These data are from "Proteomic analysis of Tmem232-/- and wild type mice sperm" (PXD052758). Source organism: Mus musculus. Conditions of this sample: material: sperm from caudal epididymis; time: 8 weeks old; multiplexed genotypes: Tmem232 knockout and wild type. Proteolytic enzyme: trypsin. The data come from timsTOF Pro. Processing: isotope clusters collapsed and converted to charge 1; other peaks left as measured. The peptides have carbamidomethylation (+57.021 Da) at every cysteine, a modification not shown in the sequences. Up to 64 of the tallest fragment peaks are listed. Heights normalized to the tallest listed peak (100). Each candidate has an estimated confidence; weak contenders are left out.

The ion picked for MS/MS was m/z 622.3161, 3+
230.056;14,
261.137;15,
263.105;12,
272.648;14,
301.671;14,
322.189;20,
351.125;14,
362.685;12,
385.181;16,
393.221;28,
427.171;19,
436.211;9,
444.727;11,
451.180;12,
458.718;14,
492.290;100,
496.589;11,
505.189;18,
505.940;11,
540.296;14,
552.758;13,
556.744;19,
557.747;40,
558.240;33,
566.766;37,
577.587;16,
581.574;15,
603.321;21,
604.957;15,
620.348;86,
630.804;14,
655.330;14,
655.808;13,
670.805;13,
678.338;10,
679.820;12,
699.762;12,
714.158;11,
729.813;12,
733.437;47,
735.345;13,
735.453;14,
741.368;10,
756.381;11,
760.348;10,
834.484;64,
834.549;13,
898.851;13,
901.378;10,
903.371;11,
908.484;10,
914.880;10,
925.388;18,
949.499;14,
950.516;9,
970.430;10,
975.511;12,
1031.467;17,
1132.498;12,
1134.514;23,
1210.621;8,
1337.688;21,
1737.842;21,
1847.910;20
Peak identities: y2 322.19; y3 393.22; y4 492.29; y5 620.35; y6 733.44; y7 834.48; y8 949.50; y10 1210.62; b5 655.33; b7(2+) 458.72; b8 1031.47; b9 1132.50; b9(2+) 566.77; y5-NH3 603.32; b9-H2O(2+) 557.75; b9-NH3(2+) 558.24; b11-H2O(2+) 678.34
Putative peptide: KFNHQNFDTLQVAFR (confident)
Mods: none
Formula: C85H125N25O23
Error: -6.2 ppm
Share of listed intensity explained: 47%
Cleavages seen: 8 of 14
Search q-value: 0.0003
From protein: EF-hand domain-containing family member B (Efhb, Q8CDU5)
Organism: Mus musculus
Observed mass: 1863.926 Da